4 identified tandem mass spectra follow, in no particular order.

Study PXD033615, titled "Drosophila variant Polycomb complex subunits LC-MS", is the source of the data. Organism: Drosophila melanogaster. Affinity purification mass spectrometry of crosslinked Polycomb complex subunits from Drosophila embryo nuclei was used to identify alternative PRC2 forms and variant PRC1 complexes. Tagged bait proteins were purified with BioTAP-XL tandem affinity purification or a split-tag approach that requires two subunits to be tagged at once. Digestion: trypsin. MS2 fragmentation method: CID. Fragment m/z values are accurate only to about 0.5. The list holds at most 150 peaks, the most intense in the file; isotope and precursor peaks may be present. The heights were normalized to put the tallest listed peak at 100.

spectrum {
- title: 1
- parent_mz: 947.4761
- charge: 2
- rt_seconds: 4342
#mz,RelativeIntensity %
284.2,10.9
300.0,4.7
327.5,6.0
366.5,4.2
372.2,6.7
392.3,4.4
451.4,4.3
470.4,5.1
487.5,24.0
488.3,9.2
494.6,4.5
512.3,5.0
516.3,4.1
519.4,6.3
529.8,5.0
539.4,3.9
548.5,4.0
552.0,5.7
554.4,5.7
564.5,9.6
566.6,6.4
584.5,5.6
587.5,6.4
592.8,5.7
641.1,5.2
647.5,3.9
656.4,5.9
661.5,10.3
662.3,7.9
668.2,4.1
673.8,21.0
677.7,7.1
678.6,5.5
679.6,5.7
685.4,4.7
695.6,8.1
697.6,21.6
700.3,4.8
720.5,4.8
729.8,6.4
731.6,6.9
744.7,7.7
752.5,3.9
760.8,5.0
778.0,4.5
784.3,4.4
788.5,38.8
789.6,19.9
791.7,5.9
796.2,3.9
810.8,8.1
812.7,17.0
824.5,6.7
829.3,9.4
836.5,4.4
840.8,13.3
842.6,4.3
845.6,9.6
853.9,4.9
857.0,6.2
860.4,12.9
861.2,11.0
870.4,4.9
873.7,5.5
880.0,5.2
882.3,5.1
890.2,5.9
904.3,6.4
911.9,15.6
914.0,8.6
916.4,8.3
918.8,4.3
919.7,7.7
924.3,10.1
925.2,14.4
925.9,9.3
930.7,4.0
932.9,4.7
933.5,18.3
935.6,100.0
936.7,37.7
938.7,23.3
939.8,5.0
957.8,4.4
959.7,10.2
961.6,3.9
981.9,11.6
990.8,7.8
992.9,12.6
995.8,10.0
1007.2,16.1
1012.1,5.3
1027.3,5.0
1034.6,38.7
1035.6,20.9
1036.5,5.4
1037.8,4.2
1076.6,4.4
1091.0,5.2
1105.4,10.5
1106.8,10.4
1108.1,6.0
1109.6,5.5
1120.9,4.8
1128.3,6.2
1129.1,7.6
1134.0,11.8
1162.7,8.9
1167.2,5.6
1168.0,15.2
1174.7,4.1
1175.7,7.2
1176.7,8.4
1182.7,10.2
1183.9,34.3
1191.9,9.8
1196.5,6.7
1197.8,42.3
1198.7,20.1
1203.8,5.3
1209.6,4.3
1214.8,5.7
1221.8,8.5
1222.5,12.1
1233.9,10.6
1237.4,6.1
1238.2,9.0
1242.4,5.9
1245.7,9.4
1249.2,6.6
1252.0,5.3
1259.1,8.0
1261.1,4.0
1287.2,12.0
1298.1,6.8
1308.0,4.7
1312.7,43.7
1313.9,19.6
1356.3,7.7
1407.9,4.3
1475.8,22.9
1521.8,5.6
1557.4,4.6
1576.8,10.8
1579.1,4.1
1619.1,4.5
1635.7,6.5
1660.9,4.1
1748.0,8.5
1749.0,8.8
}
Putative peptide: LGFTYDYVFDWNLLK 99%
Precursor error: +1.5 ppm | Bond coverage: 10 of 14 | Species: Drosophila melanogaster | Measured neutral mass: 1892.938 Da
Peaks accounted for:
y4-17	470.4
y4	487.5
y4 13C	488.3
a5	554.4
b5-18	564.5
y5-17	656.4
y6	788.5
y6 13C	789.6
b7	860.4
y7	935.6
y7 13C	936.7
precursor-18^2	938.7
y8	1034.6
y8 13C	1035.6
y9	1197.8
y9 13C	1198.7
y10	1312.7
y10 13C	1313.9
y11	1475.8
b12	1521.8
y12	1576.8
b14	1748.0
b14 13C	1749.0

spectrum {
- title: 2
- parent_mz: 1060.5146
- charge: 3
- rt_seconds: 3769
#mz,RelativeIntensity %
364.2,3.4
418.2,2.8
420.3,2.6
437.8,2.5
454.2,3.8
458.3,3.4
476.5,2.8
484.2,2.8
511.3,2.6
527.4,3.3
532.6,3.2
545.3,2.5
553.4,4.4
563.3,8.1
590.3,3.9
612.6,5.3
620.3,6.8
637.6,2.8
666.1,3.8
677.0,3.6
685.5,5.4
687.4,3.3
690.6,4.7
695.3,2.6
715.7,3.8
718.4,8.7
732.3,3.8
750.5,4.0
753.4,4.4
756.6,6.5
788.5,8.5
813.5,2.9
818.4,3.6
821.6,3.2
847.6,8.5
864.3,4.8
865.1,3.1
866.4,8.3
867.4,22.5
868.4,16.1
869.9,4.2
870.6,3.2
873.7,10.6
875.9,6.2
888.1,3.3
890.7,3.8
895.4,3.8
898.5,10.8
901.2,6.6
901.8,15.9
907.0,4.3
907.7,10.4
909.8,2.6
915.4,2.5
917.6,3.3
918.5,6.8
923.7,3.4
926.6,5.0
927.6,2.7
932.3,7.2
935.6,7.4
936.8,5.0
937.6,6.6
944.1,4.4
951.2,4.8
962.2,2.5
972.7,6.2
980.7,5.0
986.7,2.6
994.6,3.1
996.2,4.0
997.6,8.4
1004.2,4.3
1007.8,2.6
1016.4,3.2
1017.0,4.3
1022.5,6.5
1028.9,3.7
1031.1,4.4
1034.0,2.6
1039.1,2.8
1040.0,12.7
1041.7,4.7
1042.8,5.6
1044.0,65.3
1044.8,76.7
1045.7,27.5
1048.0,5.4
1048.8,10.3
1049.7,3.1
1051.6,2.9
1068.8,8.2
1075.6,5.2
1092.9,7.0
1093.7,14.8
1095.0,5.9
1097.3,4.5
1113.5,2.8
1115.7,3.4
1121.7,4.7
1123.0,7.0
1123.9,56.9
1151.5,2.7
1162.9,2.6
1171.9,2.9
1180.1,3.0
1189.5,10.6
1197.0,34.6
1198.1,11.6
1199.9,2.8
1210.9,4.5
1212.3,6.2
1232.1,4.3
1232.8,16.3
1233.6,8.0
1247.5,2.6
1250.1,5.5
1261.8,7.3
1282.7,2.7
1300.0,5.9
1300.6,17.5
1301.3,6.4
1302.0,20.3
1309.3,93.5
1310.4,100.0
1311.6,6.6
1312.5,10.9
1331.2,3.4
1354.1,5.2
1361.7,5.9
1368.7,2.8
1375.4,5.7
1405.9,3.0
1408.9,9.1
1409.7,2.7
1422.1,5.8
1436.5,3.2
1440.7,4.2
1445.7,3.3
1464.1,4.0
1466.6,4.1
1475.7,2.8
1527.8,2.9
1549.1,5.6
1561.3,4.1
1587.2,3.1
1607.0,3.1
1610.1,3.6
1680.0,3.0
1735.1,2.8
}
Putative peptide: FDAQTPGAFGTPPAAAANAAAAAAAAGTDNHVQR 90%
Precursor error: +1.2 ppm | Bond coverage: 6 of 33 | Species: Drosophila melanogaster | Measured neutral mass: 3178.522 Da
Peaks accounted for:
b5	563.3
b8	788.5
y8	926.6
y8 13C	927.6
y9	997.6
y23^2	1044.0
y10	1068.8
b11	1093.7
y26^2	1197.0
y29-17^2 or y29-18^2	1300.6
y29^2	1309.3

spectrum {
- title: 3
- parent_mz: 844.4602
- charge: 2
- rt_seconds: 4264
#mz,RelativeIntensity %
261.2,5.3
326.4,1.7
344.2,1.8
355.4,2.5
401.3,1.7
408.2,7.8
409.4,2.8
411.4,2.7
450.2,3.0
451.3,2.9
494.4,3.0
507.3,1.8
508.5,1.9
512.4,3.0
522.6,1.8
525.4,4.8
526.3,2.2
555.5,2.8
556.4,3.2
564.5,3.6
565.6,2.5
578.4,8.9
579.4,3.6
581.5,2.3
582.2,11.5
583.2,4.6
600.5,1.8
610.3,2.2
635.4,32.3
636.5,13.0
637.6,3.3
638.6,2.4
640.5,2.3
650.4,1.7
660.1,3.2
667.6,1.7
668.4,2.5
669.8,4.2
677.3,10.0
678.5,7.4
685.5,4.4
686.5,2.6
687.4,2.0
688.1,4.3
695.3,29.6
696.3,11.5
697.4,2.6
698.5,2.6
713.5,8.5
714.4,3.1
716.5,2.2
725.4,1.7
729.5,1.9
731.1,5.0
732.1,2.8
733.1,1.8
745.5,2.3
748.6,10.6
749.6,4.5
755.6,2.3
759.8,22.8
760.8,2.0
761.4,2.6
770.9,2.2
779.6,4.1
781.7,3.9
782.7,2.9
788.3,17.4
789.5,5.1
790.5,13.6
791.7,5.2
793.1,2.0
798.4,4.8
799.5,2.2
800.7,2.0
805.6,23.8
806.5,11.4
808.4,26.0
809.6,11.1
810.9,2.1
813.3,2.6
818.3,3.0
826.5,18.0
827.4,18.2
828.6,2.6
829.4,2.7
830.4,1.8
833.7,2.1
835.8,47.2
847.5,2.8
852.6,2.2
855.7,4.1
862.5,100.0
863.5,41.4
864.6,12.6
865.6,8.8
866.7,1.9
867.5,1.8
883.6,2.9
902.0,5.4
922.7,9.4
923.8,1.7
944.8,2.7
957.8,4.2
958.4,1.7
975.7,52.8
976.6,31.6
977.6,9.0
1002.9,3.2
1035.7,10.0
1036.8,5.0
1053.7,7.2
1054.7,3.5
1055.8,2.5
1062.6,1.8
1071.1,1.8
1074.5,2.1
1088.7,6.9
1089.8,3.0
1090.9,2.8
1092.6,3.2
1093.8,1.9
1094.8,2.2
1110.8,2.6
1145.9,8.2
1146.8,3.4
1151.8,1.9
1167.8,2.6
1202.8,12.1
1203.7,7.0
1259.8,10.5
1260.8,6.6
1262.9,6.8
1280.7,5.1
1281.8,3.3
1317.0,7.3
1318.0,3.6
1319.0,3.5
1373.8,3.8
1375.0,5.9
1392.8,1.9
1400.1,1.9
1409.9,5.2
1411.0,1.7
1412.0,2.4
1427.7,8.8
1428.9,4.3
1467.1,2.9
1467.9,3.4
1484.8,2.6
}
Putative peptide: IGGSGGGGGLLGGLGGLFGGK 99%
Precursor error: +0.3 ppm | Bond coverage: 15 of 20 | Species: Drosophila melanogaster | Measured neutral mass: 1686.906 Da
Peaks accounted for:
y3	261.2
y4	408.2
y6	578.4
y6 13C	579.4
b9-18	582.2
b9-18 13C	583.2
y7	635.4
y7 13C	636.5
b10-18	695.3
b10-18 13C	696.3
b10	713.5
b10 13C	714.4
y8	748.6
y8 13C	749.6
y19^2	759.8
y20^2	788.3
y9	805.6
y9 13C	806.5
b11-18	808.4
b11	826.5
precursor-18^2	835.8
y10	862.5
y10 13C	863.5
b12	883.6
y11	975.7
y11 13C	976.6
b14-18	1035.7
b14-18 13C	1036.8
b14	1053.7
b14 13C	1054.7
y12	1088.7
y12 13C	1089.8
b15-18	1092.6
b15-18 13C	1093.8
b15	1110.8
y14	1202.8
y14 13C	1203.7
y15	1259.8
y15 13C	1260.8
b17	1280.7
b17 13C	1281.8
y17	1373.8
b18-18	1409.9
b18-18 13C	1411.0
b18	1427.7
b18 13C	1428.9
b19	1484.8

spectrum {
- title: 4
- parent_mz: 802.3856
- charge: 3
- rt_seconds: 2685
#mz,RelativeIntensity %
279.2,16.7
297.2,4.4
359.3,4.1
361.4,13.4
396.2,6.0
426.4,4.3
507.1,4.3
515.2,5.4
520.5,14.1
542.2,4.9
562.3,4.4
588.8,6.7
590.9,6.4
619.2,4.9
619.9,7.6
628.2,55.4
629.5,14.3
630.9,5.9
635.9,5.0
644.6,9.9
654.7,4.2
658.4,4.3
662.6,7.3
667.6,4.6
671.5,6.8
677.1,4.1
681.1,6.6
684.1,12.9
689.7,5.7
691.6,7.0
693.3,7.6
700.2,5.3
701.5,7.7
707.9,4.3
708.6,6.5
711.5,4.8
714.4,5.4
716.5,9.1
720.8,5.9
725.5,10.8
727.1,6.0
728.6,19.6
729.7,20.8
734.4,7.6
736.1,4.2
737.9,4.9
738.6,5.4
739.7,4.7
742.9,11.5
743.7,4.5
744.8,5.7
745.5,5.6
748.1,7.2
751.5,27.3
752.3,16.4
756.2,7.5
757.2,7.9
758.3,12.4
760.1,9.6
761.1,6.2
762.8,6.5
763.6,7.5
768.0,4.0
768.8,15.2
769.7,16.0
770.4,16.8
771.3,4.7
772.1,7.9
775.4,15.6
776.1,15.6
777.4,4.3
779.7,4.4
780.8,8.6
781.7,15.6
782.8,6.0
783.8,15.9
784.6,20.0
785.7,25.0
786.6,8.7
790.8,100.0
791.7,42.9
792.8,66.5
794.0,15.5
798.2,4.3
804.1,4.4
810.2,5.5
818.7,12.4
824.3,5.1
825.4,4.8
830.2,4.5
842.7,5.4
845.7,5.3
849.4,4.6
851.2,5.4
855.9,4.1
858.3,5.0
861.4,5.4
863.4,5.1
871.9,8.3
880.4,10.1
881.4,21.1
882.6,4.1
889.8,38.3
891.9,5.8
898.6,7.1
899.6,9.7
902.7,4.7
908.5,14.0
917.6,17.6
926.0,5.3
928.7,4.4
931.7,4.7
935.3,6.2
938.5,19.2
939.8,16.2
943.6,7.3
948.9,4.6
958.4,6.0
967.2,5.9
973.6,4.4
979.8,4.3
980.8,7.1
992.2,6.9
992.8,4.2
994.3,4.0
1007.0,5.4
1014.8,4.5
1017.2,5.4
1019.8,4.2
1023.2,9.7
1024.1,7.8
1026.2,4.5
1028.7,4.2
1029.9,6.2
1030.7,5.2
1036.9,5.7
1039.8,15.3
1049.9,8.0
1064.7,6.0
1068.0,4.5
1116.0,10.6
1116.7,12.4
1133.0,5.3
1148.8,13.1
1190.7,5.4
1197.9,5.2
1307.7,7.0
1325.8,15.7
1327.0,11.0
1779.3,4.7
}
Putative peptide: KDLYANIVM(ox)SGGTTM(ox)YPGIADR 99%
Precursor error: -2.2 ppm | Bond coverage: 9 of 21 | Measured neutral mass: 2404.135 Da
Peaks accounted for:
y3	361.4
b4 or y9^2	520.5
y6 or y12^2	628.2
y13^2	671.5
b13^2	684.1
b14-18^2	725.5
y15-18^2	785.7
b7	818.7
b16-18^2	880.4
b16^2	889.8
b8-18 or y17-17^2	899.6
b8	917.6
y8	938.5
y18^2	943.6
b19^2	1023.2
b9	1064.7
b21^2	1116.0